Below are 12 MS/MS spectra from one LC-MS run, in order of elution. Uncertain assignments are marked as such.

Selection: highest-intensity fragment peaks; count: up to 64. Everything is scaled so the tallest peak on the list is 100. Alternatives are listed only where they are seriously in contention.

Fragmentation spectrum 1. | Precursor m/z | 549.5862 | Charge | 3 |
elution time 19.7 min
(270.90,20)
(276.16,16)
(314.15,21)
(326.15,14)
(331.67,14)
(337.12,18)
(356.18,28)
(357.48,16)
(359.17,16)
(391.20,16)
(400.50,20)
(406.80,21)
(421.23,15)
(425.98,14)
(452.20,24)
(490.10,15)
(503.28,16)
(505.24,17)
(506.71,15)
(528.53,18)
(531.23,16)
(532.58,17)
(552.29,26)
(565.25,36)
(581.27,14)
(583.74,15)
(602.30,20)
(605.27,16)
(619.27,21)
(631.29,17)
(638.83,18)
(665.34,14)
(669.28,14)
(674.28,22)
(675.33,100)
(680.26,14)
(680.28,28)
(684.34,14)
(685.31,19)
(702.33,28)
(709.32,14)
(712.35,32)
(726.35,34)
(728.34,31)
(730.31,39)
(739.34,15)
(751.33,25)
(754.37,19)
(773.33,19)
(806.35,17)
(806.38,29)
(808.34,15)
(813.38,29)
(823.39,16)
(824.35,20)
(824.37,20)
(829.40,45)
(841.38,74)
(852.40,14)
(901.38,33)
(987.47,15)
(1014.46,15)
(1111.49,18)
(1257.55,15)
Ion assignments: 503.28 y4, 675.33 y6, 806.38 y7, 702.33 y12^2, 712.35 b6, 841.38 b7, 1257.55 b11, 824.35 b7-NH3, 506.71 b9-NH3^2
Leading candidate: DQQRPSEMGDINEK
P(correct): 0.90
Precursor error: +0.1 ppm | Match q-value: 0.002

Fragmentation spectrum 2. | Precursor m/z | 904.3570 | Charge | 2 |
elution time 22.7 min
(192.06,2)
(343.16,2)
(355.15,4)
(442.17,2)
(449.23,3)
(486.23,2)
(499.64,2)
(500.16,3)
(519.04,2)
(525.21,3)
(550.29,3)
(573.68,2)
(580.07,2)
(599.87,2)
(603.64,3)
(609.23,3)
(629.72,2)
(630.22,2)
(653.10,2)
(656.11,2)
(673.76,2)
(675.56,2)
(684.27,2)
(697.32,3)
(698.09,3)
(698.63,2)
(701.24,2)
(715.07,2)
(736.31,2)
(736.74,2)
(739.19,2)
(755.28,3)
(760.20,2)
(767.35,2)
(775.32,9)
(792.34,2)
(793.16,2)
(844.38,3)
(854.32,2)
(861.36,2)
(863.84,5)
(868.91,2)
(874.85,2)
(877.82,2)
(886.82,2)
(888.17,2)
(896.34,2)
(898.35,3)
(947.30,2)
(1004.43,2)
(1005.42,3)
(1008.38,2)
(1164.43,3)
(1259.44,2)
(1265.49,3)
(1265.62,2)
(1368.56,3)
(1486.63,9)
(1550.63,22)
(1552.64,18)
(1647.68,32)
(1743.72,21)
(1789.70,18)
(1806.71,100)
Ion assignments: 449.23 y4, 550.29 y5, 697.32 y6, 844.38 y7, 1004.43 y8, 1164.43 y9, 1265.49 y10, 1550.63 y13, 1647.68 y14, 355.15 b3, 442.17 b4, 1486.63 y13-CH4SO, 525.21 b5-H2O
Leading candidate: C[Carbamidomethyl]PPSTTC[Carbamidomethyl]C[Carbamidomethyl]FM[Oxidation]TSSQK
P(correct): 0.99
Precursor error: -2.8 ppm | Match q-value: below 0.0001

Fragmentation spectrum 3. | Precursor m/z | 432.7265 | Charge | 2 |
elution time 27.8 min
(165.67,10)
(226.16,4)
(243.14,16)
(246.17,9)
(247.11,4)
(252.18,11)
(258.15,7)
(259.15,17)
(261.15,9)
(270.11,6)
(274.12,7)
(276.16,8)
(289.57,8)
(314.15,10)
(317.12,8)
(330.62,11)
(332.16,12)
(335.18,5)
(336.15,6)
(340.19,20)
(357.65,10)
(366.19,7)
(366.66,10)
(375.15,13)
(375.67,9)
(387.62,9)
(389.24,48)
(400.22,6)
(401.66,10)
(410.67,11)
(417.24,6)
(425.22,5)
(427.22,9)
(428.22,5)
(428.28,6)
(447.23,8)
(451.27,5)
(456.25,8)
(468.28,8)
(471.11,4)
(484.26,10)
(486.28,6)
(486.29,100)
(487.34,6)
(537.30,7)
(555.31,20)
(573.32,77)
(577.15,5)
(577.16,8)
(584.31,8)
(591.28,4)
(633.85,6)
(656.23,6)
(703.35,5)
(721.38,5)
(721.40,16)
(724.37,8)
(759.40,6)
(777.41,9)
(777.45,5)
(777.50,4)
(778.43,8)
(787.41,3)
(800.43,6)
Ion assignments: 389.24 y3, 486.29 y4, 573.32 y5, 777.41 y7, 468.28 y4-H2O, 555.31 y5-H2O, 759.40 y7-H2O, 274.12 b3-H2O, 314.15 int FSP-H2O, 332.16 int FSP, 340.19 int PLE, 427.22 int SPLE
Leading candidate: SGFSPLEK
P(correct): 0.95
Precursor error: -0.5 ppm | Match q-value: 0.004

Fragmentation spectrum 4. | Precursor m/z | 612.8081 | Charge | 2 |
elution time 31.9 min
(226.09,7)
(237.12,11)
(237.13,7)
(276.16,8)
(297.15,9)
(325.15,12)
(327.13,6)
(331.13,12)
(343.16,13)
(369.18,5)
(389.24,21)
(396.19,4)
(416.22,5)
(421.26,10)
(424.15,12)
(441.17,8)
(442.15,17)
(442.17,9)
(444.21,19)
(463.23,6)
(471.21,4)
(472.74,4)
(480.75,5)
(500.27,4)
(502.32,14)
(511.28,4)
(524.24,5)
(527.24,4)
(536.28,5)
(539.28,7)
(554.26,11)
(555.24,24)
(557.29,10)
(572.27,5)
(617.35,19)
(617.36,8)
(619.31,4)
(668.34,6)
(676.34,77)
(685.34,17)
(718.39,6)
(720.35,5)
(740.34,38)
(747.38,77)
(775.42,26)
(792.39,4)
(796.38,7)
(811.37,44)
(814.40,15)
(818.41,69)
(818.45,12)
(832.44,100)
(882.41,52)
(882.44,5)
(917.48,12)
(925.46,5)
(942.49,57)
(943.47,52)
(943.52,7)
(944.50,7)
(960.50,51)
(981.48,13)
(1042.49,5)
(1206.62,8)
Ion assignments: 276.16 y2, 389.24 y3, 502.32 y4, 617.35 y5, 718.39 y6, 775.42 y7, 832.44 y8, 960.50 y9, 480.75 y9^2, 942.49 y9-H2O, 943.47 y9-NH3, 237.12 a2, 331.13 int GGTD
Leading candidate: TYQGGTDILEK
P(correct): 0.99
Precursor error: -1.4 ppm | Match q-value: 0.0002
Probable co-eluting peptide: ENVAAGM[Oxidation]DFVR, charge 2, m/z 612.79; its peaks: 343.16 b3, 421.26 y3, 536.28 y4, 740.34 y6, 811.37 y7, 882.41 y8, 981.48 y9

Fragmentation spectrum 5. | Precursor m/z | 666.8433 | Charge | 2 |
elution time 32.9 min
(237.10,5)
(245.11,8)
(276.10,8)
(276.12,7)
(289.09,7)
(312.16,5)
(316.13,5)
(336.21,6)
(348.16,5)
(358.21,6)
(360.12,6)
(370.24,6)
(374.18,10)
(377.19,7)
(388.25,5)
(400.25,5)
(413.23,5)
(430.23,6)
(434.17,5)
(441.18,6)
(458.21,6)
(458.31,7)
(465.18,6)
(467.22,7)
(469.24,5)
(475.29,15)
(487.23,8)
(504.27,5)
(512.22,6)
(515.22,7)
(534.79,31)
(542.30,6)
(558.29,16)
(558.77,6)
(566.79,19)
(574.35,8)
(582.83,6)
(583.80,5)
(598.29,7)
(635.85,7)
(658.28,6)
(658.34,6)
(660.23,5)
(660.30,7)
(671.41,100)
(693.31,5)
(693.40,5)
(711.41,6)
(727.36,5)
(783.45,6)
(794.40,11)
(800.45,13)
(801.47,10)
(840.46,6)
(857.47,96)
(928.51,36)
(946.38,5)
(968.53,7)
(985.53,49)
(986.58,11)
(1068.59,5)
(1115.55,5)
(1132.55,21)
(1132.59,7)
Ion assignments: 388.25 y3, 475.29 y4, 574.35 y5, 671.41 y6, 336.21 y6^2, 800.45 y7, 857.47 y8, 928.51 y9, 985.53 y10, 1132.55 y11, 566.79 y11^2, 348.16 b3, 370.24 y3-H2O, 1115.55 y11-NH3, 534.79 y11-CH4SO^2, 458.21 b5-H2O, 794.40 b9-CH4SO, 658.34 prec-NH3^2
Leading candidate: SIM[Oxidation]GAGEPVSQLK
P(correct): 0.99
Precursor error: -2.6 ppm | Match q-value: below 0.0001

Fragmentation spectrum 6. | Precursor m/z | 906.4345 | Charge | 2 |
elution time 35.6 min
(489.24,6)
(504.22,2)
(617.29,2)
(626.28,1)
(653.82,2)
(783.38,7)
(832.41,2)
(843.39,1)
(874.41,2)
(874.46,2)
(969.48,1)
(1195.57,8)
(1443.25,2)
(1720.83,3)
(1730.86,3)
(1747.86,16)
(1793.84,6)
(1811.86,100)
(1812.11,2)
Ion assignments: 832.41 y8, 969.48 y9, 1195.57 y11, 783.38 y14^2, 489.24 b4, 617.29 b5, 843.39 b7, 653.82 b11-NH3^2, 1811.86 prec
Leading candidate: M[Oxidation]VLEQPEHLETAADGR
P(correct): 0.90
Precursor error: +1.4 ppm | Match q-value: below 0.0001

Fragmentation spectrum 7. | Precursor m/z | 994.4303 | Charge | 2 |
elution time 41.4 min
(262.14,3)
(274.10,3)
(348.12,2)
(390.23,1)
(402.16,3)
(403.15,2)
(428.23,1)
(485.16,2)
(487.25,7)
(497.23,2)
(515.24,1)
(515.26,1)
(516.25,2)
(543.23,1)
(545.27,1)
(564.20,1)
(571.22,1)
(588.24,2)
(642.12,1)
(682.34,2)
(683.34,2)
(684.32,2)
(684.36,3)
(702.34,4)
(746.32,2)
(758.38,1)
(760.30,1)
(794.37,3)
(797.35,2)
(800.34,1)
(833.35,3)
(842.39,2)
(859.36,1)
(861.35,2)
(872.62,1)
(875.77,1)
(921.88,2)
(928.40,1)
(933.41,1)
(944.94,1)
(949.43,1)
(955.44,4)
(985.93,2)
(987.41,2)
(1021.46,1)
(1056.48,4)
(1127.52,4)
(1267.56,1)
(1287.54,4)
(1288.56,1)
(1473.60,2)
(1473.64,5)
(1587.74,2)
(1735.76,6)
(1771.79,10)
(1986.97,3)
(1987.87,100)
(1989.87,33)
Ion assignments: 262.14 y2, 390.23 y3, 682.34 y5, 797.35 y6, 955.44 y8, 1056.48 y9, 1127.52 y10, 1287.54 y11, 1473.64 y12, 1771.79 y15, 274.10 b3, 402.16 b4, 515.24 b5, 861.35 b7, 497.23 b5-H2O, 487.25 a5, 985.93 prec-NH3^2, 1987.87 prec, 428.23 int QLW
Leading candidate: TDGQLWC[Carbamidomethyl]ATSADYEKDK
P(correct): 0.90
Precursor error: -8.5 ppm | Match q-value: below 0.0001

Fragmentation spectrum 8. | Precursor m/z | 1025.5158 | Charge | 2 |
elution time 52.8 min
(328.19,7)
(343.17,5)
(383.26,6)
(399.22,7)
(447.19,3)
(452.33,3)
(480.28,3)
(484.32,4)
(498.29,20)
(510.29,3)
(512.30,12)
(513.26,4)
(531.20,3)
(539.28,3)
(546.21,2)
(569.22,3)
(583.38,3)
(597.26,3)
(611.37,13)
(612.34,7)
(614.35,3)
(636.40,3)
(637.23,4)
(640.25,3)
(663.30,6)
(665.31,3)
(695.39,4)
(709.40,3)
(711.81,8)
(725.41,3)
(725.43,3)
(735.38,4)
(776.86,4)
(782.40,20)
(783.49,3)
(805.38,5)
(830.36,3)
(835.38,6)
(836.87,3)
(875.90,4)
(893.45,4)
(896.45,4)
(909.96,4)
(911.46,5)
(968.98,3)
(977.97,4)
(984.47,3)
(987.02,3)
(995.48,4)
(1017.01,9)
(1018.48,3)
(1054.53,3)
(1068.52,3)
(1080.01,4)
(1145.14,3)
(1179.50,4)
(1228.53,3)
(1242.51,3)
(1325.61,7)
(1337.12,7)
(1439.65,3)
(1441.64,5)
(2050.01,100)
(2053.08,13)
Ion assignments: 782.40 y6, 1068.52 y9, 1325.61 y11, 663.30 y11^2, 1439.65 y12, 776.86 y13^2, 383.26 b4, 498.29 b5, 611.37 b6, 725.41 b7, 711.81 y12-NH3^2, 480.28 b5-H2O, 1017.01 prec-NH3^2, 2050.01 prec, 399.22 int AIVD
Leading candidate: VAIVDINPC[Carbamidomethyl]ASQPC[Carbamidomethyl]QLHK
P(correct): 0.90
Precursor error: +1.7 ppm | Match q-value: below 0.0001

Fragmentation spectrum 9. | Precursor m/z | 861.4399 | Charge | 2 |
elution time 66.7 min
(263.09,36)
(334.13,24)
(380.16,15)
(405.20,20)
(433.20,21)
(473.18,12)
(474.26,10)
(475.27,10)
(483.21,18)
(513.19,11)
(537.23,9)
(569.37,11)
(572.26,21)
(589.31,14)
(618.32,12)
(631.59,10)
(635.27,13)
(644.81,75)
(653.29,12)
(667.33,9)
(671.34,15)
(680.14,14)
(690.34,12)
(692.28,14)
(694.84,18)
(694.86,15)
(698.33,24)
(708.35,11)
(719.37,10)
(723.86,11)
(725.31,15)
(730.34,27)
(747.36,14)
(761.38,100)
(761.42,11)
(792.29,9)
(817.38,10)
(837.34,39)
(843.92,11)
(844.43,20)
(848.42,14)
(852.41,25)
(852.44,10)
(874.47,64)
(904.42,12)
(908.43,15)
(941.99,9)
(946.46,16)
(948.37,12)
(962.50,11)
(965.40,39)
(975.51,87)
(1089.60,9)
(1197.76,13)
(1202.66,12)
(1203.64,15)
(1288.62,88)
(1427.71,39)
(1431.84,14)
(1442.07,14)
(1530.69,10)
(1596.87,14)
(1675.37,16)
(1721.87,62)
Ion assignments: 474.26 y4, 690.34 y6, 761.38 y7, 874.47 y8, 975.51 y9, 1202.66 y11, 747.36 b6, 848.42 b7, 572.26 y5-NH3, 1427.71 y13-H2O, 730.34 b6-NH3, 719.37 a6, 852.44 prec-H2O^2, 1721.87 prec
Leading candidate: YINENLTIATDELGR
P(correct): 0.90
Precursor error: +1.2 ppm | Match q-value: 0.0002

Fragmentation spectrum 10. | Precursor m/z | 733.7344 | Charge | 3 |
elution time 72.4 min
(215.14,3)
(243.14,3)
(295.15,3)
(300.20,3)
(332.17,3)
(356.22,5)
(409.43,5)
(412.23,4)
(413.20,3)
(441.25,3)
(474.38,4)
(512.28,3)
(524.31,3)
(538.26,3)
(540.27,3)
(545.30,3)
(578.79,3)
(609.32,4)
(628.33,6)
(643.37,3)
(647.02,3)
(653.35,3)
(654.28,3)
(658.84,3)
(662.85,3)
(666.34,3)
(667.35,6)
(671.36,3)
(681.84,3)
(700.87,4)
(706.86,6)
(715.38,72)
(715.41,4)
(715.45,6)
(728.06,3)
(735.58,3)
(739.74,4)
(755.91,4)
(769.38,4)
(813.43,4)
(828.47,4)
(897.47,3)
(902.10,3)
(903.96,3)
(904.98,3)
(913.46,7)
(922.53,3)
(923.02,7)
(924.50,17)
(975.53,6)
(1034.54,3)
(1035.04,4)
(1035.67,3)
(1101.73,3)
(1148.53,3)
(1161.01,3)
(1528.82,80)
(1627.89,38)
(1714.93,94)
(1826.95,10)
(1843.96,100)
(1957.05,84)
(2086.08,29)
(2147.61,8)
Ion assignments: 975.53 y8, 715.38 y12^2, 1528.82 y13, 1627.89 y14, 1714.93 y15, 1843.96 y16, 1957.05 y17, 2086.08 y18, 243.14 b2, 356.22 b3, 671.36 b6, 706.86 y12-NH3^2, 755.91 y13-H2O^2, 1826.95 y16-NH3, 1034.54 y18-H2O^2, 1035.04 y18-NH3^2, 653.35 b6-H2O, 897.47 b16-H2O^2, 215.14 a2, 643.37 a6, 728.06 prec-NH3^3
Leading candidate: IELESVVPNSRPETFINVR
P(correct): 0.90
Precursor error: +5.4 ppm | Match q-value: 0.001

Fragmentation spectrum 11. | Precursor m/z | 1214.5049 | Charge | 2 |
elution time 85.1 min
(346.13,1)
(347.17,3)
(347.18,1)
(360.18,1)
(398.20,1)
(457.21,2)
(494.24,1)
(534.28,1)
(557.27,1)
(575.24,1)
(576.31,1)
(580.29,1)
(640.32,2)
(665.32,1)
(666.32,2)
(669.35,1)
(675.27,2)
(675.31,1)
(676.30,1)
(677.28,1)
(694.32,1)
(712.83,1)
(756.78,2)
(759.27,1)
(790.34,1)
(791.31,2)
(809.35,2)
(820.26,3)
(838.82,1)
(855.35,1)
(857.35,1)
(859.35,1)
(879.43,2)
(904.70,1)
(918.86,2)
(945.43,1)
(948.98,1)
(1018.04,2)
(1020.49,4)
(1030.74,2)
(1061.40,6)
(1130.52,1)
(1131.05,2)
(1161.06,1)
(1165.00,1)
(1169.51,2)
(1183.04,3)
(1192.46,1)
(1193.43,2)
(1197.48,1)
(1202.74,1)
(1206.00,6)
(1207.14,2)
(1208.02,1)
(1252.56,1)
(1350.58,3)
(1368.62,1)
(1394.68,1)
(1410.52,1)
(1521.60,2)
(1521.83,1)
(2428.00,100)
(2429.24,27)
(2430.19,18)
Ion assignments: 347.17 y3, 494.24 y4, 857.35 y7, 1061.40 y9, 1192.46 y10, 1521.60 y13, 1020.49 b9, 859.35 y15-H2O^2, 675.31 b6-H2O, 676.30 b6-NH3, 790.34 b7-H2O, 791.31 b7-NH3, 1350.58 b12-NH3, 1206.00 prec-NH3^2, 2428.00 prec
Leading candidate: TSYNLNDVLSEMGM[Oxidation]TDM[Oxidation]FGDR
P(correct): 0.90
Precursor error: -3.1 ppm | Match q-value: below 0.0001

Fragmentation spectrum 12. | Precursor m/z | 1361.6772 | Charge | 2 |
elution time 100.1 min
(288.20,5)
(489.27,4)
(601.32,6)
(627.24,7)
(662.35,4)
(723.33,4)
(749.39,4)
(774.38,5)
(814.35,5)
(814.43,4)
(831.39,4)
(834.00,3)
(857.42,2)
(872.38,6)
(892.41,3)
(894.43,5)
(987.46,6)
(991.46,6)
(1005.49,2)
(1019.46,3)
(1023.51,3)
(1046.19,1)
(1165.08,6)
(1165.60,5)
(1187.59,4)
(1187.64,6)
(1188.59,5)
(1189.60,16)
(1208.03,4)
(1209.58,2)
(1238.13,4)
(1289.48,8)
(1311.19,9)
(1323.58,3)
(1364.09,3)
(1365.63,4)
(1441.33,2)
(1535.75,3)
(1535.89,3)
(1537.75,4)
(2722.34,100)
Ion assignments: 489.27 y4, 991.46 y10, 1187.59 y12, 723.33 b6, 1323.58 b10, 1535.75 b12, 2722.34 prec, 1188.59 y12+i
Leading candidate: TFFPETWIWDLVPVGDSGSVNVEK
P(correct): 0.60

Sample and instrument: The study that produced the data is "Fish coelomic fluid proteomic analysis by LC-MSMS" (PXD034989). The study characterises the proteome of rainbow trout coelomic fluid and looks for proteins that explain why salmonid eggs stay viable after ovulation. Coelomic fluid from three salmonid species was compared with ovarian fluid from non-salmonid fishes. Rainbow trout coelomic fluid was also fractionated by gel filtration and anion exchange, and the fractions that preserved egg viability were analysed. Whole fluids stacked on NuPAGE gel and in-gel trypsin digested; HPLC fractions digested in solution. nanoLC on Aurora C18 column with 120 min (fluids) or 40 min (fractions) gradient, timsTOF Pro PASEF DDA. The protease here was trypsin. The spectra were recorded on timsTOF Pro.